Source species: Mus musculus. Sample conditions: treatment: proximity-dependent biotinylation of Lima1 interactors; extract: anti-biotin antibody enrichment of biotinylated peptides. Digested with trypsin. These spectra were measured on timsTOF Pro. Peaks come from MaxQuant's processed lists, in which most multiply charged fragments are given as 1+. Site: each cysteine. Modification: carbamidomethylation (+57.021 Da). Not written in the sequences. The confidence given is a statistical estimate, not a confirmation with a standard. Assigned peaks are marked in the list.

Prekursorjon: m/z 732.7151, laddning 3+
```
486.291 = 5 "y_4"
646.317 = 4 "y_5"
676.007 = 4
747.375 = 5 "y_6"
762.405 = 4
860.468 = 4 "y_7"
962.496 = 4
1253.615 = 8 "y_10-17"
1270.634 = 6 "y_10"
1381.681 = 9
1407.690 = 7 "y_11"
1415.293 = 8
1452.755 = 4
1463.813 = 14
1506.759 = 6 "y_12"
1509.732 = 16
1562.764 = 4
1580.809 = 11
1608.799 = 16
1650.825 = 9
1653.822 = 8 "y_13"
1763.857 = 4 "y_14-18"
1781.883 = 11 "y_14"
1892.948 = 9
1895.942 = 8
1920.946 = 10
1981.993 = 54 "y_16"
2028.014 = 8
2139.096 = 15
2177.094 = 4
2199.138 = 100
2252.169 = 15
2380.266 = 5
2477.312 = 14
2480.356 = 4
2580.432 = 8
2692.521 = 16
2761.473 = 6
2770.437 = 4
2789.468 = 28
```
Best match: TLSLQFVHHICLTCPEIK (confidence 99%)
Mods: only the fixed ones; Share of listed intensity explained: 25%; Bonds covered: 10 of 17; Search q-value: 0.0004; Protein match: Proteasome adapter and scaffold protein ECM29 (Ecpas, Q6PDI5); Position in protein: 368-385